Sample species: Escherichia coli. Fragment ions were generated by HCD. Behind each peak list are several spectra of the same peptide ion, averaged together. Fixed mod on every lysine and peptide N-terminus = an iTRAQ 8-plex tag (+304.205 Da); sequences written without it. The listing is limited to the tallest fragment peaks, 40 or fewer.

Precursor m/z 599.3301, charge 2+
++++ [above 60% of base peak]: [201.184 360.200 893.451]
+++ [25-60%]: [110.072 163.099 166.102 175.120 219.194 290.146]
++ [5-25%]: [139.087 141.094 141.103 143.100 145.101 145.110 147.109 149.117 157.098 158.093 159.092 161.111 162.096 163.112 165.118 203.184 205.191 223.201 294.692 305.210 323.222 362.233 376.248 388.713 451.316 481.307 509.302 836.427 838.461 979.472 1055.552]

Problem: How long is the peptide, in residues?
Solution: Peptide length = 9 residues.

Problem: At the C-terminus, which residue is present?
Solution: Arginine, written R.

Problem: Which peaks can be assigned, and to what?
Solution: 175.12 [y1], 360.20 [y4], 836.43 [y8], 362.23 [b1], 509.30 [b2], 838.46 [b5], 158.09 [y1-NH3], 481.31 [a2], 305.21 [cleaved tag]

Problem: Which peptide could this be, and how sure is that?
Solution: GFITDAGGR
Confidence: near certain, 99%

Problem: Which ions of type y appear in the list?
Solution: y1, y4 and y8.

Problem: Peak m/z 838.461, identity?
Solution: The ion b5 gives the peak at m/z 838.461; it corresponds to the first 5 residues (GFITD), charge 1+.